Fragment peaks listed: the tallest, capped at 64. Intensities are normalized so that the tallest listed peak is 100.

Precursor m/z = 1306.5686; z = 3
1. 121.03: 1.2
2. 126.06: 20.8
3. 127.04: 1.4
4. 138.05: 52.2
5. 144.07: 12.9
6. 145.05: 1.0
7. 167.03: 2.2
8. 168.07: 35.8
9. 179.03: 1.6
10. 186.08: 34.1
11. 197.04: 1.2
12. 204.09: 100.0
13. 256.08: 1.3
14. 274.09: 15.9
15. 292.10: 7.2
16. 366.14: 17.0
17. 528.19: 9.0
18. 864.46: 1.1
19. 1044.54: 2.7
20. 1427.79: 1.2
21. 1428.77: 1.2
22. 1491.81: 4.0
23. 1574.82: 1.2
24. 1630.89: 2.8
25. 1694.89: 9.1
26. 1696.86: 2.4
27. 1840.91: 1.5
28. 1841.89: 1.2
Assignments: nothing assigned
Best candidate: not identified
Precursor neutral mass: 3916.684 Da

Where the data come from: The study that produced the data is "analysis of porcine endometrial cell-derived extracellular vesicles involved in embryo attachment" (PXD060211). Species of origin: Sus scrofa domesticus. The sample: strain: primary endometrial cells; material: extracellular vesicles from cell culture medium; medium: DMEM without fetal bovine serum. The digesting enzyme was trypsin. Instrument for these spectra: Q Exactive.